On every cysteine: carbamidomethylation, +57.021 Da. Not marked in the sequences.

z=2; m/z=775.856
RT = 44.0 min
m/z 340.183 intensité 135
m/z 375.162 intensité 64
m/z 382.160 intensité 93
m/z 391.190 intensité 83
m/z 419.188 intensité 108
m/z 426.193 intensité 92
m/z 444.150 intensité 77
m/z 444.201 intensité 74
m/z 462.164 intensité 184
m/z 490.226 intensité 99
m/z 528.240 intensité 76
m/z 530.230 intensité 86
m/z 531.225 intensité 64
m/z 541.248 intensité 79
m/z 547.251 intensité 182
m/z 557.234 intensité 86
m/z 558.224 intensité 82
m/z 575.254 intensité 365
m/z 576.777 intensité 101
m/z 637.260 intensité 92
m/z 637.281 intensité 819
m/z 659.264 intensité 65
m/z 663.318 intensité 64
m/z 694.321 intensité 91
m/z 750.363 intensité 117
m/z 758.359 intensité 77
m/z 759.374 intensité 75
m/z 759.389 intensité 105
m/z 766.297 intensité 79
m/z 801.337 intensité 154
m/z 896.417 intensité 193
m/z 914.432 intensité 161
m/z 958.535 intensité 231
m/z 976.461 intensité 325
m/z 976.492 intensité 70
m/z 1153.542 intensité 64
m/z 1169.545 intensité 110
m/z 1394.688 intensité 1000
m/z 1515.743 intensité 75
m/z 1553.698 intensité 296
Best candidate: TMNDLPELPSAYAE (90%)
PTMs: none
Molecular formula: C67H103N15O25S
Share of listed intensity explained: 51%
Backbone bonds with an ion: 5 of 13
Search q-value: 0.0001
Protein match: HemY domain membrane protein (CCNA_00073, A0A0H3C3P8)
Protein's organism: Caulobacter vibrioides
Specificity: one end was not made by the enzyme
Stretches of unproven order: T1-D4, P6-E7, P9-A11, Y12-E14
Matched peaks:
382.160,y3
637.281,y6
750.363,y7
976.461,y9
462.164,b4
575.254,b5
801.337,b7
914.432,b8
1169.545,b11
444.150,b4-H2O
557.234,b5-H2O
558.224,b5-NH3
896.417,b8-H2O
547.251,a5
340.183,LPE internal
419.188,PSAY internal
490.226,PSAYA internal

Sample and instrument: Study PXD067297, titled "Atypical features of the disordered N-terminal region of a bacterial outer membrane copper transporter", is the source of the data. Species: Caulobacter vibrioides NA1000. Conditions of this sample: strain: NA1000; medium: PYE. Digestion of the proteins employed trypsin. Mass spectrometer used: timsTOF Pro.